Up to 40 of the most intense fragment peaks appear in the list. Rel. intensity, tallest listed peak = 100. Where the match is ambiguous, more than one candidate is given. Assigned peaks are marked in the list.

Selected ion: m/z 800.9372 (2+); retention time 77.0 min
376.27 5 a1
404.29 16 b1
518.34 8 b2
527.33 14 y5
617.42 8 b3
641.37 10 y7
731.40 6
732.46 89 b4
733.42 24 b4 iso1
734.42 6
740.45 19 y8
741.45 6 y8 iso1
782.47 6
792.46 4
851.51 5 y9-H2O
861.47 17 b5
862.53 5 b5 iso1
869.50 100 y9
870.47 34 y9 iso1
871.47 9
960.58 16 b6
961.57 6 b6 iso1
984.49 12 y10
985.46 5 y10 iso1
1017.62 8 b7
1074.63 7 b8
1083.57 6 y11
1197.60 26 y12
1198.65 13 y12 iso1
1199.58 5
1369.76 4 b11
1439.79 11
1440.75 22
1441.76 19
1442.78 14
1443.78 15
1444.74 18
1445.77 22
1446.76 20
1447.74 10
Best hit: [+304.2071]-VNVDEVGGE[-18.0106]ALGR [85%]
Formula: C62[13C]7H114N18[15N]2O23
Error: +3.6 ppm
Bonds covered: 9 of 12
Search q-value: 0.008
Protein: Hemoglobin subunit beta (HBB, P68871)
Species: Homo sapiens

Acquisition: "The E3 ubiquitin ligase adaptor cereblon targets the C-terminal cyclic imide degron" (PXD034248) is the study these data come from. Organism of origin: Homo sapiens. Cleaved with trypsin. How were the ions fragmented? By CID. MS2 resolution: low (0.5 m/z tolerance).